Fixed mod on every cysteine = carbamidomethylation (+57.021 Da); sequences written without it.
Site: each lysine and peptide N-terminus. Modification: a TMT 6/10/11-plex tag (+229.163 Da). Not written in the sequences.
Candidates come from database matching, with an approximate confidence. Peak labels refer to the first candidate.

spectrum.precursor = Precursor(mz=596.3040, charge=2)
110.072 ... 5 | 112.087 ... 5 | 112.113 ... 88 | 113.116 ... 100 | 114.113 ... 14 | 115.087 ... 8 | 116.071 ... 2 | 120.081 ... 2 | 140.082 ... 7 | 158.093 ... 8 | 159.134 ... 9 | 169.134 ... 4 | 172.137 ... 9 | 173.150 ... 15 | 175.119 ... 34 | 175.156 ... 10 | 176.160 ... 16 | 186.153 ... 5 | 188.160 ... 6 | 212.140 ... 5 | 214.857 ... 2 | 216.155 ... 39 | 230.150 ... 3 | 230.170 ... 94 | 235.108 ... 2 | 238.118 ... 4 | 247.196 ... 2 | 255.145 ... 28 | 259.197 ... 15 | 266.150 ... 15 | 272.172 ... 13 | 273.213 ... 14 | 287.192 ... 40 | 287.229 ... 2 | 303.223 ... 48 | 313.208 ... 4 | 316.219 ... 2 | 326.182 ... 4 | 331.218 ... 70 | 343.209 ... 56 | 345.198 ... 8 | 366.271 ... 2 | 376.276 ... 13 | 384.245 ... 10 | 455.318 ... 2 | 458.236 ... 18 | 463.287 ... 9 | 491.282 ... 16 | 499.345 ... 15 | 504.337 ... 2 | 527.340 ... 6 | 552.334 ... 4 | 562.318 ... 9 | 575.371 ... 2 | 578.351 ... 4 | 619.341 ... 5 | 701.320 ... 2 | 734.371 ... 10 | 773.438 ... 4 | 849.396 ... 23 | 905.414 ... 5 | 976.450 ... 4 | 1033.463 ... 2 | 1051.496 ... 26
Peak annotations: 112.087 immonium R-NH3, 120.081 immonium F, 158.093 y1-NH3, 175.119 y1, 230.170 whole tag, 255.145 y2-NH3, 272.172 y2, 273.213 a1, 326.182 y3-NH3, 343.209 y3, 458.236 y4, 562.318 b4, 619.341 b5, 734.371 b6, 849.396 b7
What it could be:
1. AGFGGDDAPR	likely
2. GAFGGDDAPR	long shot
The order of two neighbouring residues is in doubt.
Precursor neutral mass: 1190.593 Da

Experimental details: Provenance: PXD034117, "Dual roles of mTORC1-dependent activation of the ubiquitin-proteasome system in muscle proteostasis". Organism: Mus musculus. Sample conditions: material: skeletal muscle. The protease used was trypsin. Instrument for these spectra: Q Exactive HF.